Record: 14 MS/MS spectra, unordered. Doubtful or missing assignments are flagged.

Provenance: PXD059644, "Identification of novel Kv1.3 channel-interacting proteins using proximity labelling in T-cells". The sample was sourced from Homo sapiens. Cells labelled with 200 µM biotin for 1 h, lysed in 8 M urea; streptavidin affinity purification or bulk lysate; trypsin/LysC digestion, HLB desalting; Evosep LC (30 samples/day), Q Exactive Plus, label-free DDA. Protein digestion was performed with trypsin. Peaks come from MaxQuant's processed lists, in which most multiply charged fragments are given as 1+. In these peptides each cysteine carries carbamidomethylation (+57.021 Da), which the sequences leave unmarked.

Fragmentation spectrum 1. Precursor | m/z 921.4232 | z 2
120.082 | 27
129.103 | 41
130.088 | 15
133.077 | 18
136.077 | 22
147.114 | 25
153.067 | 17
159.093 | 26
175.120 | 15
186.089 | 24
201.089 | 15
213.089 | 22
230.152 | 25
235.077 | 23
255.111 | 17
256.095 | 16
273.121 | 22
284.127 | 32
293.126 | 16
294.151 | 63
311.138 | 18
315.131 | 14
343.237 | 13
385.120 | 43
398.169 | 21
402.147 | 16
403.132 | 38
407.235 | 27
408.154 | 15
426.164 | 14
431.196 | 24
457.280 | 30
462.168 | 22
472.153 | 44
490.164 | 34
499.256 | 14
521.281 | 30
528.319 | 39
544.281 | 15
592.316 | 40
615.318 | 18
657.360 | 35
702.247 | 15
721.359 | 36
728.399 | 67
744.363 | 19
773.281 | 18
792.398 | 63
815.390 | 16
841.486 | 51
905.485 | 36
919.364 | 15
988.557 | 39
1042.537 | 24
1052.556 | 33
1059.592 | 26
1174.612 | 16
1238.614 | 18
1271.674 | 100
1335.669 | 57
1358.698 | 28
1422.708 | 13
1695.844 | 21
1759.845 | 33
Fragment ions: 120.082 = immonium F, 129.103 = y1-H2O, 130.088 = y1-NH3, 147.114 = y1, 186.089 = b2, 230.152 = y2-CH4SO, 255.111 = b3-H2O, 256.095 = b3-NH3, 273.121 = b3, 284.127 = PDA internal, 294.151 = y2, 315.131 = EAN internal, 343.237 = y3-CH4SO, 402.147 = b4-H2O, 403.132 = b4-NH3, 407.235 = y3, 431.196 = PDAF internal, 457.280 = y4-CH4SO, 490.164 = b5-NH3, 521.281 = y4, 528.319 = y5-CH4SO, 544.281 = PDAFL internal, 592.316 = y5, 615.318 = PDAFLA internal, 657.360 = y6-CH4SO, 702.247 = b7-NH3, 721.359 = y6, 728.399 = y7-CH4SO, 773.281 = b8-NH3, 792.398 = y7, 841.486 = y8-CH4SO, 905.485 = y8, 919.364 = b9-H2O, 988.557 = y9-CH4SO, 1052.556 = y9, 1059.592 = y10-CH4SO, 1174.612 = y11-CH4SO, 1238.614 = y11, 1271.674 = y12-CH4SO, 1335.669 = y12, 1358.698 = y13-CH4SO, 1422.708 = y13
Hits:
1) QGSM(ox)SPDAFLAEANLM(ox)K [99%]
Monoisotopic mass: 1840.8335 Da | Taxon: Homo sapiens | Observed mass: 1840.832 Da

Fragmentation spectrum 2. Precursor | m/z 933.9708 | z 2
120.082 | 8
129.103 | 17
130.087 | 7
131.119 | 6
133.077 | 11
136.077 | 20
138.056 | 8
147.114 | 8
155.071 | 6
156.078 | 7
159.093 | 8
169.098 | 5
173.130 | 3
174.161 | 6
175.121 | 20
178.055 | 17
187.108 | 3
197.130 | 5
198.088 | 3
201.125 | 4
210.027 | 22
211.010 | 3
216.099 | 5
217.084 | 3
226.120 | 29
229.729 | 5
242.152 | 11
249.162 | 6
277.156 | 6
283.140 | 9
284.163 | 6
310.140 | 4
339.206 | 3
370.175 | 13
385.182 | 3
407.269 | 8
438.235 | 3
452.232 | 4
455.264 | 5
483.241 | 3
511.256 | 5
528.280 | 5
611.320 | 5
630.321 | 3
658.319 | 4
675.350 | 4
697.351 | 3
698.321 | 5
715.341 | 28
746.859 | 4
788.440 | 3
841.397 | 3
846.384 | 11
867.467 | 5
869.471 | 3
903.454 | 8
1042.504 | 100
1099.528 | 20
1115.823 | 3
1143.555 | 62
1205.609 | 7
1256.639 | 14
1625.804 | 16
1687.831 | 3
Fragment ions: 175.121 = y1, 197.130 = PV internal, 198.088 = QS-H2O internal, 216.099 = QS internal, 226.120 = PQ internal, 242.152 = b2, 283.140 = GPQ internal, 339.206 = PQI internal, 370.175 = QSGP internal, 611.320 = b6, 698.321 = y6-NH3, 715.341 = y6, 846.384 = y7, 1042.504 = y9, 1143.555 = y10, 1256.639 = y11, 1625.804 = y15
Hits:
1) IQSGPQITPVMPENAER [90%]
Monoisotopic mass: 1865.9305 Da | Taxon: Homo sapiens | Observed mass: 1865.927 Da

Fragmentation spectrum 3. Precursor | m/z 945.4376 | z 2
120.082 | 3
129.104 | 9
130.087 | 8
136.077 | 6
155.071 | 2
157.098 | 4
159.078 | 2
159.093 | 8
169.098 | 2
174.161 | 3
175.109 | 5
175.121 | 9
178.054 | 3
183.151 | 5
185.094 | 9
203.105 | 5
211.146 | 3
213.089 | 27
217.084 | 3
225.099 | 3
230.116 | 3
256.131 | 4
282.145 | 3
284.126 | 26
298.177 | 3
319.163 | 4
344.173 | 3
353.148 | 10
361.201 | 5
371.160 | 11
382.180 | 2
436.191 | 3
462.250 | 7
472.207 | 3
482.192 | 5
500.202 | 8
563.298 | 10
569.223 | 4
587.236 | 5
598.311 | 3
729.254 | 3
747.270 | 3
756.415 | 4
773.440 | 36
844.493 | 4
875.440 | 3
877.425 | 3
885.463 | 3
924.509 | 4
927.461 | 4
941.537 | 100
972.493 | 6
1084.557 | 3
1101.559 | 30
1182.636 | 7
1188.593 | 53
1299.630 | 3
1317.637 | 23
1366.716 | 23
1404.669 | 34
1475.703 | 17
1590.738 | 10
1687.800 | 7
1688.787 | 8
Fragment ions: 159.078 = AS internal, 159.093 = immonium W, 169.098 = PA internal, 175.109 = a2, 175.121 = y1, 183.151 = PL-CO internal, 185.094 = b2-H2O, 203.105 = b2, 211.146 = PL internal, 213.089 = PD internal, 217.084 = SE internal, 282.145 = b3-H2O, 284.126 = PDA internal, 344.173 = y2-NH3, 361.201 = y2, 371.160 = PDAS internal, 462.250 = y3, 500.202 = PDASE internal, 563.298 = y4, 587.236 = PDASES internal, 756.415 = y6-NH3, 773.440 = y6, 924.509 = y8-NH3, 941.537 = y8, 1101.559 = y9, 1188.593 = y10, 1299.630 = y11-H2O, 1317.637 = y11, 1404.669 = y12, 1475.703 = y13, 1590.738 = y14, 1687.800 = y15
Hits:
1) TTPDASESCPAPLTTWR [99%]
Monoisotopic mass: 1888.8625 Da | Taxon: Homo sapiens | Observed mass: 1888.861 Da

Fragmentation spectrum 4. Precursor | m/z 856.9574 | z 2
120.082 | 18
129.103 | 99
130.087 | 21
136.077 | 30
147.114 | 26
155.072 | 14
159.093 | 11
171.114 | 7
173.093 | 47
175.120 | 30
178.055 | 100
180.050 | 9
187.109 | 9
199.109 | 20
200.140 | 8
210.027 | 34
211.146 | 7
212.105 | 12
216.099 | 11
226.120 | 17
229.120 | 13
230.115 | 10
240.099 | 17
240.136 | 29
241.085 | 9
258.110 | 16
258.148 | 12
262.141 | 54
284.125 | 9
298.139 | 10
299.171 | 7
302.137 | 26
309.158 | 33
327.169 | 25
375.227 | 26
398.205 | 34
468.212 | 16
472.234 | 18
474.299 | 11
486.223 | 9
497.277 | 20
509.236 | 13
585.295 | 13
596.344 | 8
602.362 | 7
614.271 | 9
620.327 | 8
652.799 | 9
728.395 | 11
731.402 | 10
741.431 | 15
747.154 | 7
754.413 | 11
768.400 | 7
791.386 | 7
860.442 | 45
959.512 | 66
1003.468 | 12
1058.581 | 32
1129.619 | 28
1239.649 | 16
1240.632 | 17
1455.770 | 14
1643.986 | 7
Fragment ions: 129.103 = y1-H2O, 130.087 = y1-NH3, 147.114 = y1, 240.136 = b2-H2O, 258.148 = b2, 262.141 = y2, 299.171 = QAV internal, 309.158 = PTQ-H2O internal, 327.169 = PTQ internal, 375.227 = y3, 398.205 = PTQA internal, 474.299 = y4, 486.223 = VEEQ internal, 497.277 = PTQAV internal, 596.344 = PTQAVV internal, 602.362 = y5, 620.327 = b11 2+, 728.395 = y13 2+, 731.402 = y6, 754.413 = b7, 860.442 = y7, 959.512 = y8, 1058.581 = y9, 1129.619 = y10, 1239.649 = b11, 1455.770 = y13
Hits:
1) KEPTQAVVEEQVLDK [99%]
Monoisotopic mass: 1711.8992 Da | Taxon: Homo sapiens | Observed mass: 1711.900 Da

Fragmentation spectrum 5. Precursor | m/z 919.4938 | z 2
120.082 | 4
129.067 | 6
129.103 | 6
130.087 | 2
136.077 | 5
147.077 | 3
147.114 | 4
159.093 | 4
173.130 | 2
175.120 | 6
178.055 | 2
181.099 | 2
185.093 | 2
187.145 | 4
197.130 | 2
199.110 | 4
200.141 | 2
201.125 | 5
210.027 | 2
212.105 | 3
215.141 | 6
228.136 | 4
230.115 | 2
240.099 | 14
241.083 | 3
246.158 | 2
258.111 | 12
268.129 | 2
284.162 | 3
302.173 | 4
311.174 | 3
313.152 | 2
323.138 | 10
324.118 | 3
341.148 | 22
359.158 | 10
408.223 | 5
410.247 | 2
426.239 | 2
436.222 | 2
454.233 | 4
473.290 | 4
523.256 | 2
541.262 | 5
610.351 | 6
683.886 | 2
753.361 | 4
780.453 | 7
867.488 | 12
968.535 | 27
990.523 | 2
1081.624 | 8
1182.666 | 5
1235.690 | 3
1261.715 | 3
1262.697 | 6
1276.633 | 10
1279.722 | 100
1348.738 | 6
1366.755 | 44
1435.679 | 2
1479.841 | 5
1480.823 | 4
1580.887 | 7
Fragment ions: 173.130 = LS-CO internal, 175.120 = y1, 181.099 = PT-H2O internal, 185.093 = SP internal, 187.145 = TL-CO internal, 197.130 = TL-H2O internal, 199.110 = PT internal, 200.141 = NI-CO internal, 201.125 = LS internal, 215.141 = TL internal, 228.136 = NI internal, 230.115 = a2, 240.099 = b2-H2O, 241.083 = b2-NH3, 246.158 = y2, 258.111 = b2, 284.162 = TLS-H2O internal, 302.173 = TLS internal, 341.148 = b3-H2O, 359.158 = b3, 454.233 = b4-H2O, 473.290 = y4, 541.262 = b5-H2O, 610.351 = y5, 683.886 = y13 2+, 780.453 = y7, 867.488 = y8, 968.535 = y9, 1081.624 = y10, 1182.666 = y11, 1261.715 = y12-H2O, 1262.697 = y12-NH3, 1279.722 = y12, 1348.738 = y13-H2O, 1366.755 = y13, 1479.841 = y14, 1580.887 = y15
Hits:
1) EQTLSPTITSGLHNIAR [99%]
Monoisotopic mass: 1836.9694 Da | Taxon: Homo sapiens | Observed mass: 1836.973 Da

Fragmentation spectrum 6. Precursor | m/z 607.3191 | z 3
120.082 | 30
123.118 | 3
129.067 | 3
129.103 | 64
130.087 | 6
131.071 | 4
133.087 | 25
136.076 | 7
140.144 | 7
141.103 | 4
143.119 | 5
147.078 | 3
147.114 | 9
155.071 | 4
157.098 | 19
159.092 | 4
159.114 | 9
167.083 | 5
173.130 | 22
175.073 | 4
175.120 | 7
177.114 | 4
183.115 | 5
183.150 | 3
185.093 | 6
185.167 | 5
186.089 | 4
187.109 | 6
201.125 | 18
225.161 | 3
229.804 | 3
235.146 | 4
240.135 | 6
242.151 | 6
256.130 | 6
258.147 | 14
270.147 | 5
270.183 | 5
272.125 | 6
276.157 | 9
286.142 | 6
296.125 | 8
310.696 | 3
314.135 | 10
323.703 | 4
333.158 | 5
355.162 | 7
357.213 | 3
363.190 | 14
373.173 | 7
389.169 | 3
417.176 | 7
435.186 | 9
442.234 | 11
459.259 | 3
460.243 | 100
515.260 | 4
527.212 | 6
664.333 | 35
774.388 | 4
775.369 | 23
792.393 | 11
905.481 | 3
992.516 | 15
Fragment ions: 120.082 = immonium F, 129.103 = a2, 130.087 = y1-NH3, 147.078 = SS-CO internal, 147.114 = y1, 157.098 = b2, 159.114 = SV-CO internal, 167.083 = PS-H2O internal, 173.130 = IS-CO internal, 175.073 = SS internal, 183.115 = IS-H2O internal, 185.093 = PS internal, 186.089 = QG internal, 187.109 = SV internal, 201.125 = IS internal, 242.151 = LQ internal, 258.147 = y2-H2O, 270.183 = b3, 272.125 = VDG internal, 276.157 = y2, 286.142 = DGI internal, 296.125 = PSE-H2O internal, 314.135 = PSE internal, 333.158 = QGF internal, 357.213 = b4, 363.190 = y3, 373.173 = DGIS internal, 389.169 = SSVD internal, 442.234 = y4-H2O, 460.243 = y4, 664.333 = y6, 774.388 = y7-H2O, 775.369 = y7-NH3, 792.393 = y7, 905.481 = y8, 992.516 = y9
Hits:
1) GVISSVDGISLQGFPSEK [99%]
Monoisotopic mass: 1818.9363 Da | Taxon: Homo sapiens | Observed mass: 1818.935 Da

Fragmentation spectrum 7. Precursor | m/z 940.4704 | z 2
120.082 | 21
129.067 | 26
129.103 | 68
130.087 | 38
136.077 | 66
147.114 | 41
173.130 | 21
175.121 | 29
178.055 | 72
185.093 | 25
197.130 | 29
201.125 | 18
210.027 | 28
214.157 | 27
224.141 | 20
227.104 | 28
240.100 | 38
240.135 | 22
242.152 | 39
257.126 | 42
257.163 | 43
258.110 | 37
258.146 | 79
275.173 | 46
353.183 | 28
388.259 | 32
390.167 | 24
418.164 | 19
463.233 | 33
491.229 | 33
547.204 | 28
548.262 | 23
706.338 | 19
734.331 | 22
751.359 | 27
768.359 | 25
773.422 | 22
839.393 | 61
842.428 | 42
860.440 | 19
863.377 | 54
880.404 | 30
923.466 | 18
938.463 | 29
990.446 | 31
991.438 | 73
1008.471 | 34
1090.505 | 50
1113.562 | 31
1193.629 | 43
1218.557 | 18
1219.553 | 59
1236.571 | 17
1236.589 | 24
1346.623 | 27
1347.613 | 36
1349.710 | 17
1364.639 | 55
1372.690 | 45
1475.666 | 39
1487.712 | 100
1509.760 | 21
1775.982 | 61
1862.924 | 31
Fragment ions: 129.103 = y1-H2O, 130.087 = y1-NH3, 147.114 = y1, 214.157 = a2, 224.141 = b2-H2O, 240.100 = EQ-H2O internal, 242.152 = b2, 257.126 = QQ internal, 257.163 = y2-H2O, 258.110 = EQ internal, 258.146 = y2-NH3, 275.173 = y2, 353.183 = b3-H2O, 388.259 = y3, 491.229 = b4-NH3, 734.331 = b6-NH3, 751.359 = b6, 773.422 = y6, 863.377 = b7-NH3, 880.404 = b7, 990.446 = b8-H2O, 991.438 = b8-NH3, 1008.471 = b8, 1090.505 = b9-NH3, 1218.557 = b10-H2O, 1219.553 = b10-NH3, 1236.571 = b10, 1346.623 = b11-H2O, 1347.613 = b11-NH3, 1364.639 = b11, 1372.690 = y11, 1475.666 = b12-NH3, 1509.760 = y12
Hits:
1) QLEHGWEQVEQQIQK [99%]
Monoisotopic mass: 1878.9224 Da | Taxon: Homo sapiens | Observed mass: 1878.926 Da

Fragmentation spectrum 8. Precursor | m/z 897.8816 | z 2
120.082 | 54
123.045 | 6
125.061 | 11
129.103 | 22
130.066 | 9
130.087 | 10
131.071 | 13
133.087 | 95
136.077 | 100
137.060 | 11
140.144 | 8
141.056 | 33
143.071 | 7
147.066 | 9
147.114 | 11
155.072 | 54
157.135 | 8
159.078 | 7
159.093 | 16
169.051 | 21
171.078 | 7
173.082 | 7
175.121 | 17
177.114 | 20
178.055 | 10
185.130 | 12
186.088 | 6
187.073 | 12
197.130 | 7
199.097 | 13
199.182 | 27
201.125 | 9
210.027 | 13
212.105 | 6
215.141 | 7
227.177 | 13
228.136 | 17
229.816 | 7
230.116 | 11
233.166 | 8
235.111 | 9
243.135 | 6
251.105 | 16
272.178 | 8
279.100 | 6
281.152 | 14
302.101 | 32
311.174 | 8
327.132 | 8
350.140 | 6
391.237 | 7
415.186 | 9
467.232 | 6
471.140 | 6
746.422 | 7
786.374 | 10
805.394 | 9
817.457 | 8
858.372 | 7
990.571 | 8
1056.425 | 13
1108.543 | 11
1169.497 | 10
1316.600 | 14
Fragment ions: 120.082 = immonium F, 136.077 = immonium Y, 159.078 = a2, 175.121 = y1, 187.073 = b2, 302.101 = b3, 415.186 = b4, 467.232 = y3, 858.372 = y6, 1316.600 = y10-CH4SO
Hits:
1) GEDIFLDM(ox)FEDEYR [90%]
Monoisotopic mass: 1793.7454 Da | Taxon: Homo sapiens | Observed mass: 1793.749 Da

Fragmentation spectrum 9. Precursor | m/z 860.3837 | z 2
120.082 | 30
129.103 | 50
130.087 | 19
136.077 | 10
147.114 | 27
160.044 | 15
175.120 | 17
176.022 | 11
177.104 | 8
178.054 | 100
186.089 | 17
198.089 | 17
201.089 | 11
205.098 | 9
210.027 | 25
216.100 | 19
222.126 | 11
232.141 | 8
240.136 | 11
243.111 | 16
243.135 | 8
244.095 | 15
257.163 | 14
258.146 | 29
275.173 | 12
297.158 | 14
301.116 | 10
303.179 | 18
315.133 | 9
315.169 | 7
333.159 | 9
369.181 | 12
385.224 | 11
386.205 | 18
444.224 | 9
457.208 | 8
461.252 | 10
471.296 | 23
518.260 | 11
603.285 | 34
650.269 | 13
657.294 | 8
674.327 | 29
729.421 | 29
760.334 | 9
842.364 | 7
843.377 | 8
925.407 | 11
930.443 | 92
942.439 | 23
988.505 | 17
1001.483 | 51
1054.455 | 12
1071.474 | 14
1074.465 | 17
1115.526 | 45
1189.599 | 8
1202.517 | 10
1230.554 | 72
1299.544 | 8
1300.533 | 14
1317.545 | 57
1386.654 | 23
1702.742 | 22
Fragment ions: 129.103 = y1-H2O, 130.087 = y1-NH3, 147.114 = y1, 216.100 = a2, 244.095 = b2, 257.163 = y2-H2O, 258.146 = y2-NH3, 275.173 = y2, 315.133 = b3, 385.224 = y3-H2O, 386.205 = y3-NH3, 518.260 = y4, 650.269 = b11-H2O 2+, 760.334 = y6-H2O, 925.407 = b8-NH3, 942.439 = b8, 1054.455 = b9-NH3, 1071.474 = b9, 1202.517 = b10, 1299.544 = b11-H2O, 1317.545 = b11
Hits:
1) QDAQDRLDEMDQQK [99%]
Monoisotopic mass: 1718.7530 Da | Taxon: Homo sapiens | Observed mass: 1718.753 Da

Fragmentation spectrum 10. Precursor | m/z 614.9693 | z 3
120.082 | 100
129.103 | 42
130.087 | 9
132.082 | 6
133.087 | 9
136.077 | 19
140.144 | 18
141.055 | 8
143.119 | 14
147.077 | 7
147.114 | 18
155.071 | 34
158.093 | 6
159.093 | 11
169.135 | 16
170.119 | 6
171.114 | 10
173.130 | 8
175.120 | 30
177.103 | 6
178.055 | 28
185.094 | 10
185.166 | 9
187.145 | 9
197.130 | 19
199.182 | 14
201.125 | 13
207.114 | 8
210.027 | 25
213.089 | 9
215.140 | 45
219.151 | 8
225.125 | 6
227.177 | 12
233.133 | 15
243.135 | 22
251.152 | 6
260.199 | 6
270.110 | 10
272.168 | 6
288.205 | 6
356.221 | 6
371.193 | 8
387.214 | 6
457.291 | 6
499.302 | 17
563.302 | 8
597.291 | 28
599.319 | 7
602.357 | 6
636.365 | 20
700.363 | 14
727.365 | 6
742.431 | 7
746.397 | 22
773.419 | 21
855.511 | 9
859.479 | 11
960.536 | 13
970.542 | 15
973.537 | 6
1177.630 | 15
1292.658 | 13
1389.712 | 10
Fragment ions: 120.082 = immonium F, 158.093 = y1-NH3, 175.120 = y1, 215.140 = a2, 225.125 = b2-H2O, 243.135 = b2, 270.110 = PDG internal, 288.205 = y2, 499.302 = y5-CH4SO, 563.302 = y5, 636.365 = y6-CH4SO, 700.363 = y6, 727.365 = y13 2+, 773.419 = y7-CH4SO, 973.537 = y9-CH4SO, 1177.630 = y11-CH4SO, 1292.658 = y12-CH4SO, 1389.712 = y13-CH4SO
Hits:
1) ELFPDGFSIHHAGM(ox)LR [90%]
Monoisotopic mass: 1841.8883 Da | Taxon: Homo sapiens | Observed mass: 1841.886 Da

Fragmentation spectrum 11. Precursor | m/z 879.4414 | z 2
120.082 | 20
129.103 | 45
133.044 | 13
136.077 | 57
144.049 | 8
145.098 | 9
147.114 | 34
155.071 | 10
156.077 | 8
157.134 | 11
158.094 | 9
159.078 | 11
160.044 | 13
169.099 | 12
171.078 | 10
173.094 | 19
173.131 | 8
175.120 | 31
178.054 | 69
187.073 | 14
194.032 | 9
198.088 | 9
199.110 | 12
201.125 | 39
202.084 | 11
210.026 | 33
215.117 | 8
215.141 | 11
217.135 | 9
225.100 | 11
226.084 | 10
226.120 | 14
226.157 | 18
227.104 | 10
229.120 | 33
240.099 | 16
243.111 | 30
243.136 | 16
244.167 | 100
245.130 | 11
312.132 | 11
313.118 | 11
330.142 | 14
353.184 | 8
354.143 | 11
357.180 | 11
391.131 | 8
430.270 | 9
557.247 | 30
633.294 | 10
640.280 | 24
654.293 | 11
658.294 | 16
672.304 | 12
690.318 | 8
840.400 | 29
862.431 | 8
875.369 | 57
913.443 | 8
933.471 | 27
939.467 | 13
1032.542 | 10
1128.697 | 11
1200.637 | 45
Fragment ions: 129.103 = y1-H2O, 133.044 = immonium C(cam), 147.114 = y1, 201.125 = a2, 226.157 = y2-H2O, 229.120 = b2, 244.167 = y2, 312.132 = QNS-H2O internal, 330.142 = QNS internal, 357.180 = b3, 391.131 = CET internal, 430.270 = y4, 658.294 = PAVCET internal, 933.471 = y8, 1032.542 = y9, 1200.637 = y11
Hits:
1) VEQNSPAVCETISVPK [99%]
Monoisotopic mass: 1756.8666 Da | Taxon: Homo sapiens | Observed mass: 1756.868 Da

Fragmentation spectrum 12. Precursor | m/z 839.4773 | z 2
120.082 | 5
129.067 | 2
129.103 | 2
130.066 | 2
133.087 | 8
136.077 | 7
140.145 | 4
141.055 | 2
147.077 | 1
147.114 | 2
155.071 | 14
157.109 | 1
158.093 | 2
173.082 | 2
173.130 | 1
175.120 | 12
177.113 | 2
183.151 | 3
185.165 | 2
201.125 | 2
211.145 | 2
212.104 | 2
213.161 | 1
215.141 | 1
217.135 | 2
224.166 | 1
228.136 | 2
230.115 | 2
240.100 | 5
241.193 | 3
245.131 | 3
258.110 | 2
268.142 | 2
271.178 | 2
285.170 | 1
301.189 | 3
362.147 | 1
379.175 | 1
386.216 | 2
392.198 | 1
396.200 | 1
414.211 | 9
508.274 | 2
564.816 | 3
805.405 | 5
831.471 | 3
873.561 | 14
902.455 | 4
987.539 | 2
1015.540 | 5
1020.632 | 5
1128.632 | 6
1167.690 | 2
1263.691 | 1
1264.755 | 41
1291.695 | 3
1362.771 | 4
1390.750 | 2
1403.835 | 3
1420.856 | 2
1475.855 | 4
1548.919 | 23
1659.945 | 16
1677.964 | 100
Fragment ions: 120.082 = immonium F, 136.077 = immonium Y, 157.109 = y1-H2O, 158.093 = y1-NH3, 175.120 = y1, 183.151 = PI-CO internal, 185.165 = VI-CO internal, 211.145 = PI internal, 213.161 = VI internal, 217.135 = PF-CO internal, 230.115 = a2, 240.100 = b2-H2O, 245.131 = PF internal, 258.110 = b2, 271.178 = y2-NH3, 285.170 = QR internal, 386.216 = a3, 392.198 = PFF internal, 396.200 = b3-H2O, 414.211 = b3, 508.274 = b8 2+, 564.816 = b9 2+, 805.405 = b6, 873.561 = y7, 902.455 = b7, 1015.540 = b8, 1020.632 = y8, 1128.632 = b9, 1167.690 = y9, 1263.691 = a10, 1264.755 = y10, 1291.695 = b10, 1362.771 = a11, 1390.750 = b11, 1403.835 = y11-NH3, 1420.856 = y11, 1548.919 = y12, 1677.964 = parent
Hits:
1) EQRPFFPILYVIR [99%]
Monoisotopic mass: 1676.9402 Da | Taxon: Homo sapiens | Observed mass: 1676.940 Da

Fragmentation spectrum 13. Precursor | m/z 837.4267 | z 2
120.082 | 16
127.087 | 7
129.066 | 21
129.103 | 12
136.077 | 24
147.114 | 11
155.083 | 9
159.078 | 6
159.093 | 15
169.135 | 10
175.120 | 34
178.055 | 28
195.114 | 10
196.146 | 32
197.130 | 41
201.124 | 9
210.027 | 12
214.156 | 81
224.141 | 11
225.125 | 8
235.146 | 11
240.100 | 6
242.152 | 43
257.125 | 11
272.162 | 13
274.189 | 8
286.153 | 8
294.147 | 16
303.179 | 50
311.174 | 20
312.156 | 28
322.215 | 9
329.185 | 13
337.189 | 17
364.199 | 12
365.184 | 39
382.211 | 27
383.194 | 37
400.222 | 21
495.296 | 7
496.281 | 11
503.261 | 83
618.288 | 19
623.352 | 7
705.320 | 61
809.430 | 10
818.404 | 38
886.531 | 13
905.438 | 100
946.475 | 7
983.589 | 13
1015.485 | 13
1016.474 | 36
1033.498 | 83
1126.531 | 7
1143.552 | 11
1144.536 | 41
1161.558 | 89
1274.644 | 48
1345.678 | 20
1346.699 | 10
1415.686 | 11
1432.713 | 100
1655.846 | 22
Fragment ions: 120.082 = immonium F, 129.066 = b2, 136.077 = immonium Y, 175.120 = y1, 311.174 = b4-H2O, 329.185 = b4, 382.211 = b5-H2O, 400.222 = b5, 946.475 = b10, 1274.644 = y10, 1345.678 = y11
Hits:
1) AGSLAQEAAFYARYR [75%]
2) AGLSAQEAAFYARYR [15%]
Two adjacent residues could be the other way round.
Observed mass: 1672.839 Da

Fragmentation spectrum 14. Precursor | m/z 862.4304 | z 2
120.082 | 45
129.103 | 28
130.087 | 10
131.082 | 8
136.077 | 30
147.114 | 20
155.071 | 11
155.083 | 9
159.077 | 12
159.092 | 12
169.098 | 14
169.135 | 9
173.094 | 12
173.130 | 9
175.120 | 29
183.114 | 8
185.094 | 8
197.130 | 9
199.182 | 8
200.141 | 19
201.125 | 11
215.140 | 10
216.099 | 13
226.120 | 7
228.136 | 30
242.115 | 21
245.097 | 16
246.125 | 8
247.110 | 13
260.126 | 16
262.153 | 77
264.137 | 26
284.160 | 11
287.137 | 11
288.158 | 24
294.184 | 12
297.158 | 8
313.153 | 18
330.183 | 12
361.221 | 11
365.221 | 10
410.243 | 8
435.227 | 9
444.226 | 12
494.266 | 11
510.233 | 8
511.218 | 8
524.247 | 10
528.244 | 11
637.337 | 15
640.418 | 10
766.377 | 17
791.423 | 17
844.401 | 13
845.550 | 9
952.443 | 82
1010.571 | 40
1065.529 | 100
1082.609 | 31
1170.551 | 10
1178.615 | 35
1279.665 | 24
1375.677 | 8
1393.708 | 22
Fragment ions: 120.082 = immonium F, 131.082 = a2, 155.083 = AT-H2O internal, 159.077 = b2, 173.094 = AT internal, 175.120 = y1, 197.130 = TI-H2O internal, 215.140 = TI internal, 216.099 = NT internal, 242.115 = b3-H2O, 260.126 = b3, 262.153 = y2, 287.137 = TAN internal, 313.153 = b4-H2O, 524.247 = y4, 528.244 = b6-H2O, 637.337 = y5, 766.377 = y6, 952.443 = y8, 1065.529 = y9, 1178.615 = y10, 1279.665 = y11, 1393.708 = y12
Hits:
1) SATANTILGEEIFDSR [99%]
Monoisotopic mass: 1722.8424 Da | Taxon: Homo sapiens | Observed mass: 1722.846 Da